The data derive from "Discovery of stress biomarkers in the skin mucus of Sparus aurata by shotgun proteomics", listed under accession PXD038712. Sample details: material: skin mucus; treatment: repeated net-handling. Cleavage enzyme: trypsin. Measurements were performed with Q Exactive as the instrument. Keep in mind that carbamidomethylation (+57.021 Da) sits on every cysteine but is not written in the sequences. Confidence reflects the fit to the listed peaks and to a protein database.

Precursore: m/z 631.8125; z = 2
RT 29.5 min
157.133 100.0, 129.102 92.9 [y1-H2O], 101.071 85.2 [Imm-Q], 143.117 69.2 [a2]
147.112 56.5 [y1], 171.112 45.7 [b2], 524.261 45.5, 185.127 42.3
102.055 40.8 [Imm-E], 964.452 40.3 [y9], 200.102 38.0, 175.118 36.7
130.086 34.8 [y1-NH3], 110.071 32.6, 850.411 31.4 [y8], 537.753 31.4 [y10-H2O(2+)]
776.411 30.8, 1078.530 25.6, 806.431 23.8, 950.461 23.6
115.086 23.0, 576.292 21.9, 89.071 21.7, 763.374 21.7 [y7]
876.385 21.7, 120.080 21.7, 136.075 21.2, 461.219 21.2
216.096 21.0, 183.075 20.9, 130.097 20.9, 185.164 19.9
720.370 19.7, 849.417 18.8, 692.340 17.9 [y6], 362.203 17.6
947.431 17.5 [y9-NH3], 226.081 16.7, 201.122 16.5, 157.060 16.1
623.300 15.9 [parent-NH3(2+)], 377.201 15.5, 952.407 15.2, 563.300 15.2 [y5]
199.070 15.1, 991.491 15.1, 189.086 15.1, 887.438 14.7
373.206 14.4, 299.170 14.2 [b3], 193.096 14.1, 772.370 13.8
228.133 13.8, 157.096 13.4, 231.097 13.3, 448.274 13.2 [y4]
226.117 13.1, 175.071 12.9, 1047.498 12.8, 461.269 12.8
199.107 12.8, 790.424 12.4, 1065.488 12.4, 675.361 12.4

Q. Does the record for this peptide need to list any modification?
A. No modifications to list.

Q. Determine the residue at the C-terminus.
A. Lysine, K.

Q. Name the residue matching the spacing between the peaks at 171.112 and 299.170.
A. Spacing 128.058 -> glutamine (Q), residue mass 128.059.

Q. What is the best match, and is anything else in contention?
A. GLQNSAEDSTLK
Conf.: 99%
Also possible: none close
Probably mixed in: AISSQTVDVNTK/2 at m/z 631.84, with 185.127 (b2), 362.203 (y3), 461.269 (y4), 576.292 (y5), 675.361 (y6), 776.411 (y7), 1078.530 (y10)